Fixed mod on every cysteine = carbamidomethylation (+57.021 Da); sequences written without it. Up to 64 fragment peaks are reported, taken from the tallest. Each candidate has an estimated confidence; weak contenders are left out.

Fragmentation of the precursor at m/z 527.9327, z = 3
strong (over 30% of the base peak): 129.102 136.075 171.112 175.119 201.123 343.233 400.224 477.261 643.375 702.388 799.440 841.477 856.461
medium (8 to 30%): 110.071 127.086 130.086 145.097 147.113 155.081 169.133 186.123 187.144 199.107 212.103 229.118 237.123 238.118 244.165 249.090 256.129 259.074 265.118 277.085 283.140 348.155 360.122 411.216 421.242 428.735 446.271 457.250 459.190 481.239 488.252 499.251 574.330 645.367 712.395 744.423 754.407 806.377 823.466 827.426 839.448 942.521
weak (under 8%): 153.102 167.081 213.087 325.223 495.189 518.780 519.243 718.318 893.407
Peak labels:
y1 147.11
y3 343.23
y6 643.38
y7 744.42
y8 841.48
y8²⁺ 421.24
y9 942.52
b2 229.12
y1-H2O 129.10
y1-NH3 130.09
y3-H2O 325.22
y8-H2O 823.47
b4-H2O 459.19
a2 201.12
a3 348.16
int PTN(+0.98)GK 499.25
immonium Y 136.08
Ranked matches:
  VEM(+15.99)TYTPTN(+0.98)GKPVK	probable
PTMs: oxidation on M3 and deamidation on N9
Chemical formula: C69H112N16O24S
Error: +0.4 ppm
Share of listed intensity explained: 33%
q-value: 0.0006
Source protein: Isocitrate dehydrogenase [NADP] (IDH1, A0A671YFF8)
Location: 158-171
Neutral mass: 1580.776 Da
Residues whose order the peaks leave open: V1-E2, M3-Y5, N9-K11, P12-V13

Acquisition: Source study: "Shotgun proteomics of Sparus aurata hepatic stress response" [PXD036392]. The sample was obtained from Sparus aurata. Sample details: material: liver; trial: overcrowding; time: 54 days. The enzyme used for digestion was trypsin. MS/MS acquired on Q Exactive.